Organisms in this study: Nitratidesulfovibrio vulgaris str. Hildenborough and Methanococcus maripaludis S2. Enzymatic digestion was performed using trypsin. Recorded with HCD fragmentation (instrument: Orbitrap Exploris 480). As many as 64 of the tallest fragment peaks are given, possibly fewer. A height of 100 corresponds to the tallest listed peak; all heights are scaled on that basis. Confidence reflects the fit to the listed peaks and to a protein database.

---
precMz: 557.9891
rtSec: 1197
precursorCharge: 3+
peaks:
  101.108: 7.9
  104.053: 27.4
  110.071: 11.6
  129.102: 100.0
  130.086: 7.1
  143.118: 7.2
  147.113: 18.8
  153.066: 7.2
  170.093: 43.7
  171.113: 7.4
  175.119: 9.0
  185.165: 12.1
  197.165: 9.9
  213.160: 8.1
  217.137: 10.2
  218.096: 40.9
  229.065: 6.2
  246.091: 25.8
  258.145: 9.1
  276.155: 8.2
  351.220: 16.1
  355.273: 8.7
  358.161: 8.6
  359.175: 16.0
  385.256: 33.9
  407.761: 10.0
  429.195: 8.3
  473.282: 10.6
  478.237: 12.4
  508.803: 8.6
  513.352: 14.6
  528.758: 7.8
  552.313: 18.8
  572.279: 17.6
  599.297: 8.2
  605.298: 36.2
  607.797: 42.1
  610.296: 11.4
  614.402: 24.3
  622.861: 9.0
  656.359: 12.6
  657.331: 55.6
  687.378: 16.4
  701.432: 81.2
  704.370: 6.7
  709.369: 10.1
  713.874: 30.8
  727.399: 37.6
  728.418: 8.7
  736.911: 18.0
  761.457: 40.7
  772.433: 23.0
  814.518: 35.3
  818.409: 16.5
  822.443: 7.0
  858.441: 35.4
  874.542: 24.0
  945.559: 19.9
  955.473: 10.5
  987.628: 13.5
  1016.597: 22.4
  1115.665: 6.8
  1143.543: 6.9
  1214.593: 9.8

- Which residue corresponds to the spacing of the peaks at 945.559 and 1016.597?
  Difference 71.038, in line with alanine (A) (residue mass 71.037).

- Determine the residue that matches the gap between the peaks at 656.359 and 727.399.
  The two peaks differ by 71.040; this matches alanine (A), residue mass 71.037.

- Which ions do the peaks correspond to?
  m/z 175.119: y1
m/z 385.256: y3
m/z 513.352: y4
m/z 614.402: y5
m/z 701.432: y6
m/z 351.220: y6++
m/z 814.518: y7
m/z 407.761: y7++
m/z 945.559: y8
m/z 473.282: y8++
m/z 1016.597: y9
m/z 508.803: y9++
m/z 1115.665: y10
m/z 622.861: y11++
m/z 687.378: y12++
m/z 736.911: y13++
m/z 772.433: y14++
m/z 656.359: b6
m/z 727.399: b7
m/z 858.441: b8
m/z 101.108: a1
m/z 552.313: parent-NH3+++
m/z 358.161: internal VEE
m/z 104.053: Imm-M

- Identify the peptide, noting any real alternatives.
  KAVEEVAMISTKPLR [0.99]
Apparently also in the isolation window: KLLPIKFEK (2+), giving y1 147.113, y2 276.155, b3 355.273, y6 761.457, y7 874.542, y8 987.628